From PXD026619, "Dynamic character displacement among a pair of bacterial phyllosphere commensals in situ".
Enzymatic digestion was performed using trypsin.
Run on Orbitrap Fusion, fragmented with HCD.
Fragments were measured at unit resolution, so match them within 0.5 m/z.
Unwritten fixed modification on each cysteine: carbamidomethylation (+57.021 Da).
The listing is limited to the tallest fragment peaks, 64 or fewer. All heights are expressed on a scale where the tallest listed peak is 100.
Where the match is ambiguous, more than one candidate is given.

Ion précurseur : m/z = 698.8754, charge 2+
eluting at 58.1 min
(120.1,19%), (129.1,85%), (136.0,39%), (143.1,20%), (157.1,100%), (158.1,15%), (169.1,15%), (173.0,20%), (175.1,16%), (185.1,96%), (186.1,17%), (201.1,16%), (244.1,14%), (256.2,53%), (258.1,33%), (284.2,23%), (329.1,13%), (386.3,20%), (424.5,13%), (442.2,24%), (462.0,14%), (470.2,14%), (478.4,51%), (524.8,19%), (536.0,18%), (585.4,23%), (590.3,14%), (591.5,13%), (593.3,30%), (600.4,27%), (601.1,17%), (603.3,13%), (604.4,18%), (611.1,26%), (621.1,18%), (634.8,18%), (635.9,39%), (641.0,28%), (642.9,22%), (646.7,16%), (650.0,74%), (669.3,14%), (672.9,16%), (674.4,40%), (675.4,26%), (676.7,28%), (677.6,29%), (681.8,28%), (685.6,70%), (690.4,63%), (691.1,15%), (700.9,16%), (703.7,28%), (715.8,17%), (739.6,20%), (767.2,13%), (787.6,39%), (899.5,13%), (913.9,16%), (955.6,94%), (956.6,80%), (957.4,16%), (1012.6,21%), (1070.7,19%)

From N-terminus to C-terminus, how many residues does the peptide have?
Number of residues: 14.

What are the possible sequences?
AIAADPALAEEVAR (prob. 0.99)

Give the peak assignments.
175.1,y1 +R
603.3,y5
674.4,y6 +A
787.6,y7 +L
955.6,y9 +PA
478.4,y9^2+
1070.7,y10 +D
536.0,y10^2+
185.1,b2 +AI
256.2,b3 +A
442.2,b5 +AD
585.4,y5-18
157.1,a2 or y1-18
690.4,p-18^2+

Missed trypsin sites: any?
There are none.

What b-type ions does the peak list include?
b2, b3 and b5.

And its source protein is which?
Anti-sigma factor (N4G62_06770, A0ABU5LP66, Sphingomonas sanguinis), residues 27 to 40.